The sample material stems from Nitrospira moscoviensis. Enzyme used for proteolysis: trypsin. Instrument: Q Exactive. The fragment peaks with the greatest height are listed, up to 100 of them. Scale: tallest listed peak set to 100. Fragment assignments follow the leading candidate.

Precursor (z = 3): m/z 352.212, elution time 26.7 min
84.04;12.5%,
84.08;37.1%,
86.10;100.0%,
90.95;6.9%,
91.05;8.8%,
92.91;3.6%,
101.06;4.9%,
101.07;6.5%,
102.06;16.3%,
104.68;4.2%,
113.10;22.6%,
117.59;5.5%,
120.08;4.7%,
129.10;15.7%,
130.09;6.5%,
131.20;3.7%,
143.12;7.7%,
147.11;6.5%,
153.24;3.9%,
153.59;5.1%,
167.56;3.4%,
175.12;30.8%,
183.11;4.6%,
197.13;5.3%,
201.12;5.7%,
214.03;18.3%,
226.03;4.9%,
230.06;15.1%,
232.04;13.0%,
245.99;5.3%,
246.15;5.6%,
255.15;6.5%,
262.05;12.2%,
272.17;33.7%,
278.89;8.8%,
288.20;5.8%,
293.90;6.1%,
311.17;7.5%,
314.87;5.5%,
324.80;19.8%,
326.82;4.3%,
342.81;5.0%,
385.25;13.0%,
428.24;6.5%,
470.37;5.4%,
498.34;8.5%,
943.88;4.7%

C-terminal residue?
Arginine, i.e. R.

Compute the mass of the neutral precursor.
1053.614 Da, found by subtracting 1.00728 from the m/z and multiplying the difference by 3.

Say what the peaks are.
175.12,y1
272.17,y2
385.25,y3
498.34,y4
428.24,b4
255.15,y2-NH3
183.11,b2-NH3
311.17,b3-H2O
84.04,imm. E-H2O
84.08,imm. K-NH3
86.10,imm. L/I
102.06,imm. E

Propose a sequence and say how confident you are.
* KAEVEILPR (99%)

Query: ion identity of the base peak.
m/z 86.10 is labelled imm. L/I, which refers to the immonium ion of leucine or isoleucine.

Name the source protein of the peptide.
Putative Sugar nucleotidyltransferase (NITMOv2_0604, A0A0K2G7Y4), residues 230 to 238.